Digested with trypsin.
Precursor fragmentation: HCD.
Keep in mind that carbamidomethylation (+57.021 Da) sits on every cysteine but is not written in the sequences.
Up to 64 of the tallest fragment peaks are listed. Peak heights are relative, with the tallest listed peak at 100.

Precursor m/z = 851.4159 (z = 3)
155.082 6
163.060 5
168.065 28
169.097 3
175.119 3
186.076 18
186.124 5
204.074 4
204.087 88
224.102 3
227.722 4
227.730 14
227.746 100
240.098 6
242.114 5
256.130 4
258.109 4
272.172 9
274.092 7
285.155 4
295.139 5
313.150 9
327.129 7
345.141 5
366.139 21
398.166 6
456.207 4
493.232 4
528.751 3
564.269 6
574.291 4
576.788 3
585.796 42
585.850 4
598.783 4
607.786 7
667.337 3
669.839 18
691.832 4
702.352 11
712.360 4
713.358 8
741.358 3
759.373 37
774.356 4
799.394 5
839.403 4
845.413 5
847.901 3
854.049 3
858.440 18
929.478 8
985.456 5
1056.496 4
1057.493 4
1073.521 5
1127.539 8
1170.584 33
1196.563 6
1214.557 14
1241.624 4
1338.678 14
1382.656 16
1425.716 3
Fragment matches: 175.119 (y1), 272.172 (y2), 574.291 (y5), 702.352 (y7), 759.373 (y8), 858.440 (y9), 929.478 (y10), 1073.521 (y12), 1170.584 (y13), 585.796 (y13 2+), 1241.624 (y14), 1338.678 (y15), 669.839 (y15 2+), 1425.716 (y16), 713.358 (y16 2+), 258.109 (b3), 345.141 (b4), 799.394 (b9), 985.456 (b11), 493.232 (b11 2+), 1056.496 (b12), 528.751 (b12 2+), 1127.539 (b13), 564.269 (b13 2+), 1214.557 (b14), 607.786 (b14 2+), 1382.656 (b16), 691.832 (b16 2+), 847.901 (b20 2+), 741.358 (y8-H2O), 576.788 (y13-H2O 2+), 240.098 (b3-H2O), 327.129 (b4-H2O), 398.166 (b5-H2O), 1196.563 (b14-H2O), 598.783 (b14-H2O 2+), 845.413 (precursor-H2O 3+), 155.082 (internal-PG), 169.097 (internal-PA), 186.124 (internal-GK), 224.102 (internal-PGS-H2O), 242.114 (internal-PGS), 256.130 (internal-PTG), 285.155 (internal-AVGG), 295.139 (internal-SQP-H2O), 313.150 (internal-SQP), 456.207 (internal-PTGEA), 1057.493 (b12 iso1)
Candidates, best first: {"[Acetyl]-ASGSAGKPTGEAASPAPGSAVGGASSQPR": 0.99}
Modifications: acetylation on the N-terminus
Chemical formula: C104H170N34O41
Calculated monoisotopic mass: 2551.2263 Da
Mass error: -0.2 ppm
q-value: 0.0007
Neutral mass: 2551.226 Da